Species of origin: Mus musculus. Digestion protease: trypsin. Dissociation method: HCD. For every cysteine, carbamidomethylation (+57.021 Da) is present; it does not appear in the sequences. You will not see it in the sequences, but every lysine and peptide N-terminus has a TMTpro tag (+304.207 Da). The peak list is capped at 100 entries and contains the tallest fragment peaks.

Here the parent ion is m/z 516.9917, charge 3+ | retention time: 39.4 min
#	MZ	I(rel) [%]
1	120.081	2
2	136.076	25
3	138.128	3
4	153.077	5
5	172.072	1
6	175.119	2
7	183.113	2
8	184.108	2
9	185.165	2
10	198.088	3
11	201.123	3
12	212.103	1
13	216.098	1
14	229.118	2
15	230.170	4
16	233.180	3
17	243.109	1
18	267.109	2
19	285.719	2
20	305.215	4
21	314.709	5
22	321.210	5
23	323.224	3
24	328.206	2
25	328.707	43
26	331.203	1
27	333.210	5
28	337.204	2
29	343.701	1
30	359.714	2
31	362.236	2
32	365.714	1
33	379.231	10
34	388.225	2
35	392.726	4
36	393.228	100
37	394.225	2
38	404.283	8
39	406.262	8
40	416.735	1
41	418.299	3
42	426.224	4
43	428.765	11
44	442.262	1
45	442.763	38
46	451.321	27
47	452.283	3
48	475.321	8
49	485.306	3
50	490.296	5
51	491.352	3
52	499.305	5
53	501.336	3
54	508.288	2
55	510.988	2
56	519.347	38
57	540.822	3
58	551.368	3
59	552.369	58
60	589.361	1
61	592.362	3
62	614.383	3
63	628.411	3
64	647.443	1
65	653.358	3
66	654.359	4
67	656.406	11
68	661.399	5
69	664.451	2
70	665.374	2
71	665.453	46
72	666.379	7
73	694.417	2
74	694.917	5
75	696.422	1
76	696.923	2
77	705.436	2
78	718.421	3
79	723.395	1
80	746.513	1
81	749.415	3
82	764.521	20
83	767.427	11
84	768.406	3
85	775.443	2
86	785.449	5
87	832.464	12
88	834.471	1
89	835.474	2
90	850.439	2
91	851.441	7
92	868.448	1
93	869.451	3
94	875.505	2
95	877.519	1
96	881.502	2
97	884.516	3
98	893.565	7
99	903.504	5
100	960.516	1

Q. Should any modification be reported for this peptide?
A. The answer is no.

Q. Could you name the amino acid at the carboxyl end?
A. K, lysine.

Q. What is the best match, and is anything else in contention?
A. {"TLHEVITK": "high"}

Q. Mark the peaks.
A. 201.123 (int EV-CO) | 229.118 (int EV) | 267.109 (int HE) | 305.215 (tag ion) | 328.707 (b3++) | 393.228 (b4++) | 406.262 (b1) | 442.763 (b5++) | 451.321 (y1) | 490.296 (b6-H2O++) | 491.352 (a2) | 499.305 (b6++) | 501.336 (b2-H2O) | 510.988 (parent-H2O+++) | 519.347 (b2) | 540.822 (b7-H2O++) | 552.369 (y2) | 628.411 (a3) | 647.443 (y3-H2O) | 656.406 (b3) | 665.453 (y3) | 746.513 (y4-H2O) | 764.521 (y4) | 785.449 (b4) | 884.516 (b5) | 893.565 (y5)